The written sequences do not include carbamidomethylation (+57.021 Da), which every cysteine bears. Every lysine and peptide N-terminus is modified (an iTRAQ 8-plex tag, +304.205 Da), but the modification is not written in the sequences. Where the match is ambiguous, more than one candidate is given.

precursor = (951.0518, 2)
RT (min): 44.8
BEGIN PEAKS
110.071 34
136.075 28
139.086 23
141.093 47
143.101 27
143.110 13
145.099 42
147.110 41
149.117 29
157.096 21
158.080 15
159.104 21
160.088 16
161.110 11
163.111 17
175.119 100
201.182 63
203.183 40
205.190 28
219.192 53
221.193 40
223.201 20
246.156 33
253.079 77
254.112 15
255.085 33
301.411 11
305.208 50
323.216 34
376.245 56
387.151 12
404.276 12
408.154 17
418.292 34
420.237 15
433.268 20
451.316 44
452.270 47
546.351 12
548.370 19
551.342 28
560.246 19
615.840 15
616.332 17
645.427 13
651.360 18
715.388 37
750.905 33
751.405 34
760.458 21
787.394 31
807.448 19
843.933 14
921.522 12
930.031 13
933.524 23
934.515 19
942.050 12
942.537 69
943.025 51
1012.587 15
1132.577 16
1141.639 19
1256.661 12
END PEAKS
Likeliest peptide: AIRDEINNAQALIR (confidence 99%)
Modifications: only the fixed ones
Error: +4.9 ppm
Matched intensity: 26%
Bond coverage: 10 of 13
Protein's organism: Penaeus vannamei
Residues whose order the peaks leave open: I2-R3, I6-N8
Ion assignments: {"175.119": "y1", "376.245": "b1", "615.840": "b8^2", "645.427": "b3", "651.360": "b9^2", "715.388": "b10^2", "750.905": "b11^2", "751.405": "b11^2+i", "760.458": "b4", "807.448": "b12^2", "942.050": "prec-H2O^2", "942.537": "prec-NH3^2", "1012.587": "y9", "1141.639": "y10", "1256.661": "y11"}

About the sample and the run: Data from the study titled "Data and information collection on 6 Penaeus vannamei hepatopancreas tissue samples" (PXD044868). Sample species: Penaeus vannamei. The sample: material: hepatopancreas; treatment: white spot syndrome virus infection; time: 12 h post infection. For digestion, trypsin was used. Spectrometer: Q Exactive HF.